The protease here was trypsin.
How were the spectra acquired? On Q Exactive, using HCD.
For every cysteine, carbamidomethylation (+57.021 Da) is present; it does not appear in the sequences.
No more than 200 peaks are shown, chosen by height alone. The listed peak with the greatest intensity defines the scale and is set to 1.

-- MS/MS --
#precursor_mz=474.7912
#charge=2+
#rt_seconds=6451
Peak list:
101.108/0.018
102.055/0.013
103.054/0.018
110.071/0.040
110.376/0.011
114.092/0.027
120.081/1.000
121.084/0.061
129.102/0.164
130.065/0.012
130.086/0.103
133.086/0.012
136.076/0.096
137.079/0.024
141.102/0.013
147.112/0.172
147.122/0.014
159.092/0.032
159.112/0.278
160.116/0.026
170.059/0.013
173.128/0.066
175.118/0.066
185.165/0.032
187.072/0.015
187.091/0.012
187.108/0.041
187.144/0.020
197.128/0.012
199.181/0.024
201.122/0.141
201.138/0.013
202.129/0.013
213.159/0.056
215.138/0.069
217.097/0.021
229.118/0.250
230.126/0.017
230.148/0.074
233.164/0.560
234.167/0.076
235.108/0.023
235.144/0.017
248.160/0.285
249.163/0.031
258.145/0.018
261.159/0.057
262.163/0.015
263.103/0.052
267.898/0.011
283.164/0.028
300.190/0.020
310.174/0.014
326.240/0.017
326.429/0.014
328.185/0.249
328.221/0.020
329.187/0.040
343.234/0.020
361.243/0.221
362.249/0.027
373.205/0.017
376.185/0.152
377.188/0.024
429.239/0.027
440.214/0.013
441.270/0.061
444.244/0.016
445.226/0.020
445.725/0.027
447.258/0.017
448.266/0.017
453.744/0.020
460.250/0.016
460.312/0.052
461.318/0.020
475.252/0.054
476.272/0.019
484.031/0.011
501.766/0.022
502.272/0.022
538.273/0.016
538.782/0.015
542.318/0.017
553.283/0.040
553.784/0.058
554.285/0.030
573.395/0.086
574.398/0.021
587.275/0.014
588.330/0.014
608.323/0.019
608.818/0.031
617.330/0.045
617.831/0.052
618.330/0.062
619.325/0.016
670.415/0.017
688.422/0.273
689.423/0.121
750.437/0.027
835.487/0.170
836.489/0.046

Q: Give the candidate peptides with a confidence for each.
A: LFDVLLTK, probability 98%

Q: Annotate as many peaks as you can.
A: 101.11: Imm-K, 120.08: Imm-F, 121.08: Imm-F isotope, 129.10: y1-H2O, 130.09: y1-NH3, 147.11: y1, 185.17: VL-CO internal, 187.14: LT-CO internal, 197.13: LT-H2O internal, 213.16: VL internal, 215.14: LT internal, 230.15: y2-H2O, 233.16: a2, 234.17: a2 isotope, 235.11: FD-CO internal, 248.16: y2, 249.16: y2 isotope, 261.16: b2, 262.16: b2 isotope, 263.10: FD internal, 326.24: VLL internal, 328.19: DVL internal, 328.22: LLT internal, 329.19: DVL internal isotope, 343.23: y3-H2O, 361.24: y3, 362.25: y3 isotope, 376.19: b3, 377.19: b3 isotope, 441.27: DVLL internal, 475.25: FDVL internal, 573.40: y5, 574.40: y5 isotope, 670.42: y6-H2O, 688.42: y6, 689.42: y6 isotope, 835.49: y7, 836.49: y7 isotope